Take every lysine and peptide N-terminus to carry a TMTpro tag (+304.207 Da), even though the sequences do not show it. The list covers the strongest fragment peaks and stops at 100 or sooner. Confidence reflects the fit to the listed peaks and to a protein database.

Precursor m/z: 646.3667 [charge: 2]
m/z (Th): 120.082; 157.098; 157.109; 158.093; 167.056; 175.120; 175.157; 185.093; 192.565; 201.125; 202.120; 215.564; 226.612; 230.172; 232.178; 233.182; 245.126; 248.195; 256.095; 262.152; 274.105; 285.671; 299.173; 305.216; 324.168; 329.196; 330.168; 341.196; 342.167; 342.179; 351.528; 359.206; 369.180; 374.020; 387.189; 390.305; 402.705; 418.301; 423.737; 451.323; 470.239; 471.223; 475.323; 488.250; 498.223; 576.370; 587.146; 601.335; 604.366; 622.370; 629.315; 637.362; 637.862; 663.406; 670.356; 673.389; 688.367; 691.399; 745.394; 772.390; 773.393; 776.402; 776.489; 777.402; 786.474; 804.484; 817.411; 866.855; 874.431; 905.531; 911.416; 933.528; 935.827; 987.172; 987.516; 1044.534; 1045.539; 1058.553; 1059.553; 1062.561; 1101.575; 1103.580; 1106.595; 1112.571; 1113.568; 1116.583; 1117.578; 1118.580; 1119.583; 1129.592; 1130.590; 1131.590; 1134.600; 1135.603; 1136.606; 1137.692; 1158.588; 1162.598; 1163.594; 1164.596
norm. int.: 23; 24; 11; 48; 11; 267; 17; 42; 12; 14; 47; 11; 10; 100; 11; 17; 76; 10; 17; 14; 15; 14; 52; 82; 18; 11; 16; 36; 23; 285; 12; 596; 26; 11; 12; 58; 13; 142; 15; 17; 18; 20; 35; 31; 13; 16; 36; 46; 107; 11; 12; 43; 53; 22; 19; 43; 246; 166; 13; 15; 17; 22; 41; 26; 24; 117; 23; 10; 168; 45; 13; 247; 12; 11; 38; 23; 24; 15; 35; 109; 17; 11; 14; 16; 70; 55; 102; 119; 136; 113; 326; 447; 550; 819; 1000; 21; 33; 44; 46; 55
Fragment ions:
359.206,y3
342.179,y3-NH3
175.120,y1
933.528,b6
688.367,y6
874.431,y8
691.399,b4
418.301,b1
804.484,b5
604.366,b3
305.216,intact tag
245.126,y2-NH3
390.305,a1
637.862,p-H2O^2 M+1
158.093,y1-NH3
601.335,y5
905.531,a6
673.389,b4-H2O
637.362,p-H2O^2
776.489,a5
341.196,y3-H2O
475.323,b2
488.250,y4
786.474,b5-H2O
817.411,y7
663.406,a4
471.223,y4-NH3
670.356,y6-H2O
470.239,y4-H2O
256.095,int GES-H2O
330.168,int ESL
576.370,a3
274.105,int GES
262.152,y2
387.189,int GESL
157.109,y1-H2O
Peptide: LGESLEPSR (firm, 99%)
Mass error: +6.5 ppm
Intensity explained: 39%
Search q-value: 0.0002
Protein: Nesprin-1 (Syne1, Q6ZWR6)
Species: Mus musculus

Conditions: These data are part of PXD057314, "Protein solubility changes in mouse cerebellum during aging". The sample analysed here came from Mus musculus. Conditions of this sample: run type: fraction series; material: cerebellum; fraction: 54. Proteins were digested with trypsin. These are HCD spectra acquired on Orbitrap Exploris 480.